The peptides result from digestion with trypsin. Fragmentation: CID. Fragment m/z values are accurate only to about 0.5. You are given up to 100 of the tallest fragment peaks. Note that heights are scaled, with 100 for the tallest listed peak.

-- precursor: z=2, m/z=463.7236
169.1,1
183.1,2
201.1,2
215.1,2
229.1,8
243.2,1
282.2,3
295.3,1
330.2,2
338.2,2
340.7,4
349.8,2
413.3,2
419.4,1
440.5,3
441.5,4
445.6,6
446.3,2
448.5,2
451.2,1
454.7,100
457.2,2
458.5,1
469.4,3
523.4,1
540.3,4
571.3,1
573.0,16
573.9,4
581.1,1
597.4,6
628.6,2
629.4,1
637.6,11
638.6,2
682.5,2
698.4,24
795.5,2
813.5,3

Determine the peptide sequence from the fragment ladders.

The precursor ion at m/z 463.7236 carries charge 2+, so its neutral mass is 925.433 Da.

Reading from the C-terminal end, the y series starts at water plus a proton (19.018):
y2 338.2: +319.2 = a gap that could be R + Y
y3 469.4: +131.2 = M
y4 540.3: +70.9 = A
y5 597.4: +57.1 = G
y6 698.4: +101.0 = T
y7 813.5: +115.1 = D
Last y -> MH+ (whole peptide): 112.9 = L/I

b series (read from the N-terminus; start 1.007, a proton):
b2 229.1: +228.1 = a gap that could be D + L/I, or E + V, or M + P, or N + N
b3 330.2: +101.1 = T

These singly charged ions give only part of the sequence: LDTGAM{319.2}. Mass does not tell L from I, so L stands for either.

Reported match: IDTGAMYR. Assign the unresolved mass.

Gap 319.2 -> YR (319.164)
Its calculated mass is 925.433 Da, and the precursor gives 925.433.

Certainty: high
Fragment assignments: a(2) at 201.1, b(2) at 229.1, b(3) at 330.2, y(2) at 338.2, y(6)-H2O^2+ at 340.7, y(6)^2+ at 349.8, parent-H2O^2+ at 454.7, y(3) at 469.4, y(4) at 540.3, y(5) at 597.4, y(6) at 698.4, y(7) at 813.5